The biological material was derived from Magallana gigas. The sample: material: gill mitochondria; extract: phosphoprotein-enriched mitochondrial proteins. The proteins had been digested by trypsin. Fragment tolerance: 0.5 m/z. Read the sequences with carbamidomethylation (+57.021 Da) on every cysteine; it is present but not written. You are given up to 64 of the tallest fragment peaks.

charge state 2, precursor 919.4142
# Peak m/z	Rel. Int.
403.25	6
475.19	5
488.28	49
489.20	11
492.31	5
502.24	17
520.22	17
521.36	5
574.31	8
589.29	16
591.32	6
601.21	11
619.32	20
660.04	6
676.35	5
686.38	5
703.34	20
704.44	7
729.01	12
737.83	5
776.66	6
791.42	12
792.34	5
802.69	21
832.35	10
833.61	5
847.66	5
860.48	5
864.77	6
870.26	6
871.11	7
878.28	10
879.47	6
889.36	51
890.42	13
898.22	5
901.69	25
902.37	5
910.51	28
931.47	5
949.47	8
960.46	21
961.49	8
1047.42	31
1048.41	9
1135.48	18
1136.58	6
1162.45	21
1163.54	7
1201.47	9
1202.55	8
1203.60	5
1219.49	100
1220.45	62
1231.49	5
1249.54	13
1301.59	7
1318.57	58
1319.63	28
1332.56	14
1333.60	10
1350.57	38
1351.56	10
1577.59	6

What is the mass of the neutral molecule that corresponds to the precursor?
Using (m/z − 1.00728) × 2, the mass is 1836.814 Da.

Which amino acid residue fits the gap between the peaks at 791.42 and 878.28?
The observed gap, 86.86, agrees with the residue mass of serine (S), 87.03.

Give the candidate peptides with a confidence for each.
SFEGVVGDSAGENTPESR - very high

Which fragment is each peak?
{"y(4)": 488.28, "y(5) +T": 589.29, "y(6) +N": 703.34, "y(7) +E": 832.35, "y(8) +G": 889.36, "y(9) +A": 960.46, "y(10) +S": 1047.42, "y(11) +D": 1162.45, "y(12) +G": 1219.49, "y(13) +V": 1318.57, "y(13)++": 660.04, "y(15)++ +GV": 737.83, "y(16)++ +E": 802.69, "b(5)": 520.22, "b(6) +V": 619.32, "b(7) +G": 676.35, "b(8) +D": 791.42, "b(9) +S": 878.28, "b(10) +A": 949.47, "b(12) +GE": 1135.48, "b(13) +N": 1249.54, "b(14) +T": 1350.57, "y(6)-NH3": 686.38, "y(12)-H2O": 1201.47, "y(13)-NH3": 1301.59, "y(15)-H2O++": 729.01, "b(4)-H2O": 403.25, "b(5)-H2O": 502.24, "b(9)-H2O": 860.48, "b(10)-H2O": 931.47, "b(13)-H2O": 1231.49, "b(14)-H2O": 1332.56, "a(5)": 492.31, "a(6)": 591.32, "b(6)-H2O or y(12)-H2O++": 601.21, "precursor-H2O++": 910.51, "y(4) isotope": 489.20, "b(5) isotope": 521.36, "y(6) isotope": 704.44, "b(8) isotope": 792.34, "b(9) isotope": 879.47, "y(8) isotope": 890.42, "y(9) isotope": 961.49, "y(10) isotope": 1048.41, "b(12) isotope": 1136.58, "y(11) isotope": 1163.54, "y(12)-H2O isotope": 1202.55, "y(12) isotope": 1220.45, "y(13) isotope": 1319.63, "b(14) isotope": 1351.56}